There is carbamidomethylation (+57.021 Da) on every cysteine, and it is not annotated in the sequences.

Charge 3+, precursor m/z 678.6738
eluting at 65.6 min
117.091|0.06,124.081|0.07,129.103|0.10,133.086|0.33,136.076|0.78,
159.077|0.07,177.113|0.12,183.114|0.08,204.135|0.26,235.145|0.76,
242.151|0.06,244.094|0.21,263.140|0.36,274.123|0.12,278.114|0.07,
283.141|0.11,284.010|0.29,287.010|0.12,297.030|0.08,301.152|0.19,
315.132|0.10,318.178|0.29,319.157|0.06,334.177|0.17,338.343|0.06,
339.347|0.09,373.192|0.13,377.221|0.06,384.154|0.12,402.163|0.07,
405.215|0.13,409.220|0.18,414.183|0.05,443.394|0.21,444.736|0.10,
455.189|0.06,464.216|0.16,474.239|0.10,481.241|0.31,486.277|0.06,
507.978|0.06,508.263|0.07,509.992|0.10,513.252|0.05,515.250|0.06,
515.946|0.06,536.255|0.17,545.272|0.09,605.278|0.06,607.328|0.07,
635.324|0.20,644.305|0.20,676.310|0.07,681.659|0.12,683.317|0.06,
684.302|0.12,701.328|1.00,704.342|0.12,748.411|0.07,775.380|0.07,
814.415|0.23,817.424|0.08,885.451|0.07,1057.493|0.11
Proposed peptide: YVAAMVLSAAGDALGYYNGK
ID confidence: 99%
Modifications: none; Formula: C92H140N22O28S; Explained intensity: 68%; Bond coverage: 14 of 19; Protein's organism: Homo sapiens; Order not shown by the fragments: Y1-V2, S8-A10, G11-D12, G19-K20
Identified fragments:
701.328	y6
136.076	Y immonium
235.145	a2
263.140	b2
481.241	y4
318.178	y3
204.135	y2
814.415	y7
244.094	int(AGD)
635.324	b6
644.305	y5
301.152	y3-NH3
334.177	b3
536.255	b5
464.216	y4-NH3
373.192	int(VAAM)
405.215	b4
384.154	int(GYY)
274.123	int(AAM)
684.302	y6-NH3
1057.493	y10
315.132	int(AAGD)
129.103	y1-H2O
817.424	b8-H2O
885.451	y8
508.263	a5
159.077	int(SA)
278.114	int(YN)
748.411	b7
607.328	a6
242.151	int(VAA)
377.221	a4

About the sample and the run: Sample origin: Homo sapiens. The enzyme used for digestion was trypsin. Spectra were acquired by HCD fragmentation.